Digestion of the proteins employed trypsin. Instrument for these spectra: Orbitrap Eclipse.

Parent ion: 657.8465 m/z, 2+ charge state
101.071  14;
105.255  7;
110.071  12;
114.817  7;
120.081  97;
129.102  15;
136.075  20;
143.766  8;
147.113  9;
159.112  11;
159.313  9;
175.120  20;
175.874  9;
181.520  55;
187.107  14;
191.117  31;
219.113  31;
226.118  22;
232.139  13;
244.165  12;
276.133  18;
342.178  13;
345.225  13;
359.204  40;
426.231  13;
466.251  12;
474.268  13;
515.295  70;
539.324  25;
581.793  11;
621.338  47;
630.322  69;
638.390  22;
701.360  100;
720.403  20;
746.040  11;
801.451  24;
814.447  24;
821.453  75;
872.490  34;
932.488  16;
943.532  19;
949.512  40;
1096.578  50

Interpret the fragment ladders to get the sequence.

Precursor at m/z 657.8465 and 2+, hence neutral mass 1313.678 Da.

Reading from the C-terminal end, the y series starts at water plus a proton (19.018):
y1 175.120: +156.102 = R
y2 232.139: +57.019 = G
y3 345.225: +113.086 = L/I
y4 474.268: +129.043 = E
y5 621.338: +147.070 = F
y6 720.403: +99.065 = V
y7 821.453: +101.050 = T
y8 949.512: +128.059 = Q
y9 1096.578: +147.066 = F
Gap between the last y ion and the whole peptide (MH+): 218.11 = maybe A + F; order not shown

What the steps support is <gap 218.11>FQTVFELGR; they leave the rest open. Read L as L or I.

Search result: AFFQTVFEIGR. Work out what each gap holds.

218.11 = AF (calculated 218.106)
The peptide's calculated mass is 1313.677 Da.

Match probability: 99%
Identified fragments:
175.120 y_1
232.139 y_2
345.225 y_3
474.268 y_4
621.338 y_5
720.403 y_6
821.453 y_7
949.512 y_8
1096.578 y_9
219.113 b_2
932.488 y_8-NH3
466.251 y_8-H2O^2
191.117 a_2
276.133 FQ internal
101.071 imm Q
120.081 imm F